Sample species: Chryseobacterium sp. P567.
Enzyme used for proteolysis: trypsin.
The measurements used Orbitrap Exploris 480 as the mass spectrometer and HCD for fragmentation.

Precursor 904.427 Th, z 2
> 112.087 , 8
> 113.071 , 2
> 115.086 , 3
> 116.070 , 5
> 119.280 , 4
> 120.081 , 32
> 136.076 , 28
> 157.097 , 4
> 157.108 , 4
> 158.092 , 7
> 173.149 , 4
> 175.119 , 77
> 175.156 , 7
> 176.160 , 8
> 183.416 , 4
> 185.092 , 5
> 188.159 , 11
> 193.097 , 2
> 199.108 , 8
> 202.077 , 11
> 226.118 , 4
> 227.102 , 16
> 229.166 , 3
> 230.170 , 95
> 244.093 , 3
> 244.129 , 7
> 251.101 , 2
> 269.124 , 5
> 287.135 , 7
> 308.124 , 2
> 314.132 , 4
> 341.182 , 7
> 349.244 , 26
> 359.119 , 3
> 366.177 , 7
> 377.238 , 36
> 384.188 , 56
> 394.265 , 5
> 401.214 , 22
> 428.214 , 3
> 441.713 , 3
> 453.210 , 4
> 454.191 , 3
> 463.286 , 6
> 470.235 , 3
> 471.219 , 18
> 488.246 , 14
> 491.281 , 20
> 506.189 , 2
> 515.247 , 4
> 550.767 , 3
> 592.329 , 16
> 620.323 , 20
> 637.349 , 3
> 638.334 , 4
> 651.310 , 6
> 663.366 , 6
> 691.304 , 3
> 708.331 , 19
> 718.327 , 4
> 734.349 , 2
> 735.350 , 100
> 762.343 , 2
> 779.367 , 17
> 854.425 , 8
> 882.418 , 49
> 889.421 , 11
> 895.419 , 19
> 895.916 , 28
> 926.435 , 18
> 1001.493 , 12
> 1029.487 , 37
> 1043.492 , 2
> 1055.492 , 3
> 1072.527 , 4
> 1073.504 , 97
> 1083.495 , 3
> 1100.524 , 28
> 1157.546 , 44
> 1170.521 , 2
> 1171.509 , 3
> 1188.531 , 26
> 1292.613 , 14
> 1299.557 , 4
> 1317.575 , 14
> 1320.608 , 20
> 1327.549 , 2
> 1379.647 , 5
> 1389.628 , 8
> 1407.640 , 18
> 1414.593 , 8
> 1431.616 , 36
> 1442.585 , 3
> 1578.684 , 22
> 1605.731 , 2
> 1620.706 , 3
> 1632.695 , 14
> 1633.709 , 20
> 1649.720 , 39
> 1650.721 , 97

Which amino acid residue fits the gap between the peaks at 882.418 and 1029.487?
The gap amounts to 147.069; the matching residue is phenylalanine (F) at residue mass 147.068.

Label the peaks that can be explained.
112.09 imm R-NH3, 120.08 imm F, 136.08 imm Y, 157.10 SP-CO internal, 157.11 y_1-H2O, 158.09 y_1-NH3, 175.12 y_1, 185.09 SP internal, 199.11 PE-CO internal, 227.10 PE internal, 230.17 whole tag, 244.09 NE internal, 251.10 YS internal, 287.14 y_2-NH3, 308.12 GYS internal, 314.13 SPE internal, 349.24 a_1, 359.12 NED internal, 377.24 b_1, 384.19 y_3-NH3, 401.21 y_3, 463.29 a_2, 470.24 y_4-H2O, 471.22 y_4-NH3, 488.25 y_4, 491.28 b_2, 506.19 NEDF internal, 592.33 a_3, 620.32 b_3, 651.31 y_5, 691.30 y_6-NH3, 708.33 y_6, 718.33 b_4-NH3, 735.35 b_4, 762.34 y_7-NH3, 779.37 y_7, 854.43 a_5, 882.42 b_5, 895.42 p-H2O++, 895.92 p-NH3++, 926.44 y_8, 1001.49 a_6, 1029.49 b_6, 1055.49 y_9-H2O, 1072.53 a_7, 1073.50 y_9, 1083.50 b_7-NH3, 1100.52 b_7, 1157.55 b_8, 1170.52 y_10-H2O, 1171.51 y_10-NH3, 1188.53 y_10, 1292.61 a_9, 1299.56 y_11-H2O, 1317.58 y_11, 1320.61 b_9, 1379.65 a_10, 1389.63 b_10-H2O, 1407.64 b_10, 1414.59 y_12-NH3, 1431.62 y_12

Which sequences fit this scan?
[+229.1629]-FNEDFFAGYSPER, probability 0.99

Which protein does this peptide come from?
Nucleotide sugar dehydrogenase (EU348_16750, A0A411DQT2, Chryseobacterium indologenes), residues 152 to 164.

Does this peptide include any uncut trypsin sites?
None.